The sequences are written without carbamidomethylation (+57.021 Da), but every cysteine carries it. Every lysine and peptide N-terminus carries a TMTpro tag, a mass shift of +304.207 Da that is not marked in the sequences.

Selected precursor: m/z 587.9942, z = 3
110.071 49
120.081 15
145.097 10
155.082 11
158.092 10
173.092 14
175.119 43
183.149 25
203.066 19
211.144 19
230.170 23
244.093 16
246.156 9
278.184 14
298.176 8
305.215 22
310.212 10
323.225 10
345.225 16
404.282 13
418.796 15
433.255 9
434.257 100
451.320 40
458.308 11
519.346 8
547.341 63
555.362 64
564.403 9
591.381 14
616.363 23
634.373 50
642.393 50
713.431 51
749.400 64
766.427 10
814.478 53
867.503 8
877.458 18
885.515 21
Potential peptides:
1. ELSDQATASPIVAR (very strong)
Modifications: only the fixed ones
Calculated monoisotopic mass: 1760.9593 Da
Mass error: +0.8 ppm
Matched intensity: 80%
Cleavages seen: 13 of 13
From protein: WD repeat-containing protein 44 (WDR44, Q5JSH3)
Species: Homo sapiens
Measured neutral mass: 1760.961 Da
Residues the ladder does not order: none
Peaks accounted for: y1 175.12; y2 246.16; y3 345.23; y4 458.31; y5 555.36; y5++ 278.18; y6 642.39; y7 713.43; y8 814.48; y9 885.52; b1 434.26; b2 547.34; b3 634.37; b4 749.40; b5 877.46; y1-NH3 158.09; y9-H2O 867.50; b3-H2O 616.36; a2 519.35; int. AT-CO 145.10; int. AT-H2O 155.08; int. AT 173.09; int. PI-CO 183.15; int. SD 203.07; int. PI 211.14; int. DQ 244.09; int. SPI 298.18; int. PIV 310.21; whole tag 305.22

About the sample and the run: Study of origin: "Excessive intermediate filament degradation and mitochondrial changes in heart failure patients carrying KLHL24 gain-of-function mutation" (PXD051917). Taxonomy: Homo sapiens. Proteolysis: trypsin. Acquired on Orbitrap Exploris 480 with HCD.